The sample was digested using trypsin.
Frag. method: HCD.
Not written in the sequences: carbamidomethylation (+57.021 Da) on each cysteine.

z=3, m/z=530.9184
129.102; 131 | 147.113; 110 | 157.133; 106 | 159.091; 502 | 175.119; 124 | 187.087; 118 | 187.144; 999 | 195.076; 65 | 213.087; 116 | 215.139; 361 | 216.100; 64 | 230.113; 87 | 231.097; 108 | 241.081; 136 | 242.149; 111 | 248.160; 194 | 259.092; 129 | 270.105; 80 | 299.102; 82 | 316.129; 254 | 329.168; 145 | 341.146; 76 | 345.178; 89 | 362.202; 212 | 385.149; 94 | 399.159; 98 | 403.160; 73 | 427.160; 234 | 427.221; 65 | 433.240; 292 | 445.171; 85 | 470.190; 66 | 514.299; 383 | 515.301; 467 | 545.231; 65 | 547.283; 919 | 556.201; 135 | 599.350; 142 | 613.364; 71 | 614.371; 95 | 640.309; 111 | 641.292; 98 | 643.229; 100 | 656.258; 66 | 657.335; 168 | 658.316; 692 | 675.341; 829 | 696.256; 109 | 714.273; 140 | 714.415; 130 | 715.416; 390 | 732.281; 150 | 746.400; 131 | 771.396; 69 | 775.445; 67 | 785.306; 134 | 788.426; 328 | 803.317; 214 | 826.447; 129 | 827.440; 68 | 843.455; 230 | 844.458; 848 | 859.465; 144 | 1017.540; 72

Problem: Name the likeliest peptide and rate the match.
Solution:
1. EEWESAALQNANTK: very high

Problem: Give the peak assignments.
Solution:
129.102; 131 y1-H2O | 147.113; 110 y1 | 157.133; 106 unknown | 159.091; 502 immonium W | 175.119; 124 unknown | 187.087; 118 unknown | 187.144; 999 unknown | 195.076; 65 unknown | 213.087; 116 unknown | 215.139; 361 unknown | 216.100; 64 unknown | 230.113; 87 int. SAA | 231.097; 108 a2 | 241.081; 136 b2-H2O | 242.149; 111 int. LQ | 248.160; 194 y2 | 259.092; 129 b2 | 270.105; 80 unknown | 299.102; 82 unknown | 316.129; 254 int. EW | 329.168; 145 y6-H2O^2 | 341.146; 76 unknown | 345.178; 89 y3-NH3 | 362.202; 212 y3 | 385.149; 94 int. WES-H2O | 399.159; 98 unknown | 403.160; 73 int. WES | 427.160; 234 b3-H2O | 427.221; 65 unknown | 433.240; 292 y4 | 445.171; 85 b3 | 470.190; 66 unknown | 514.299; 383 unknown | 515.301; 467 unknown | 545.231; 65 unknown | 547.283; 919 y5 | 556.201; 135 b4-H2O | 599.350; 142 unknown | 613.364; 71 unknown | 614.371; 95 unknown | 640.309; 111 unknown | 641.292; 98 unknown | 643.229; 100 b5-H2O | 656.258; 66 unknown | 657.335; 168 y6-H2O | 658.316; 692 y6-NH3 | 675.341; 829 y6 | 696.256; 109 unknown | 714.273; 140 b6-H2O | 714.415; 130 unknown | 715.416; 390 unknown | 732.281; 150 b6 | 746.400; 131 unknown | 771.396; 69 y7-NH3 | 775.445; 67 unknown | 785.306; 134 b7-H2O | 788.426; 328 y7 | 803.317; 214 b7 | 826.447; 129 unknown | 827.440; 68 unknown | 843.455; 230 unknown | 844.458; 848 unknown | 859.465; 144 y8 | 1017.540; 72 unknown